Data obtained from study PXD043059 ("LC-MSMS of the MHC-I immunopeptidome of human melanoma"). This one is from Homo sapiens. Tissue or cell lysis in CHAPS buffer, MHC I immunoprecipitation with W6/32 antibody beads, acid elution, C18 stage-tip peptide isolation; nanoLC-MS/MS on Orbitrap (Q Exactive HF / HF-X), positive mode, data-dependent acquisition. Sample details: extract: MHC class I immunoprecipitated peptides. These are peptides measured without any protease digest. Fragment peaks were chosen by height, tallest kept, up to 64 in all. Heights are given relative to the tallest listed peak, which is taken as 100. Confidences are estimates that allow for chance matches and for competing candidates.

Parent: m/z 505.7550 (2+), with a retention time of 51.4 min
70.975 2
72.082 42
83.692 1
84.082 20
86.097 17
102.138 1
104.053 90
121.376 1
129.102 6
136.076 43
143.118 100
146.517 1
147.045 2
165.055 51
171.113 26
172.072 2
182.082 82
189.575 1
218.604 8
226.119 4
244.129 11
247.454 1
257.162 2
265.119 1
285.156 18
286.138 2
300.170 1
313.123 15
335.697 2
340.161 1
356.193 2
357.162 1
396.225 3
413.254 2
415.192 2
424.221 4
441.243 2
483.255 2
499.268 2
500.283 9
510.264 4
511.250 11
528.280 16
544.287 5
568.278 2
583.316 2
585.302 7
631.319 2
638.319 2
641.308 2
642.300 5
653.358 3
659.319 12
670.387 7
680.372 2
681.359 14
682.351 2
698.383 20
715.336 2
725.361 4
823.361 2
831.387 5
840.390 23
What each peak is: {"182.082": "y1 +Y", "313.123": "y2 +M", "725.361": "y6", "840.390": "y7 +D", "171.113": "b2 +AV", "286.138": "b3 +D", "528.280": "b5 +KN", "585.302": "b6 +G", "698.383": "b7 +L", "823.361": "y7-NH3", "396.225": "b4-H2O", "510.264": "b5-H2O", "511.250": "b5-NH3", "568.278": "b6-NH3", "680.372": "b7-H2O", "681.359": "b7-NH3", "143.118": "a2", "500.283": "a5", "670.387": "a7", "172.072": "internal-NG", "244.129": "internal-DK", "285.156": "internal-NGL", "413.254": "internal-KNGL", "415.192": "internal-DKNG", "72.082": "immonium V", "84.082": "immonium K-NH3", "86.097": "immonium L/I", "104.053": "immonium M", "136.076": "immonium Y"}
Peptide call: AVDKNGLMY
ID confidence: 99%
Modified residues: none; Molecular formula: C44H71N11O14S; Precursor mass error: +5.1 ppm; Intensity explained: 80%; Cleavages seen: 6 of 8; Protein match: Teneurin-2 (TENM2, Q9NT68); Residues: 1362-1370; Species: Homo sapiens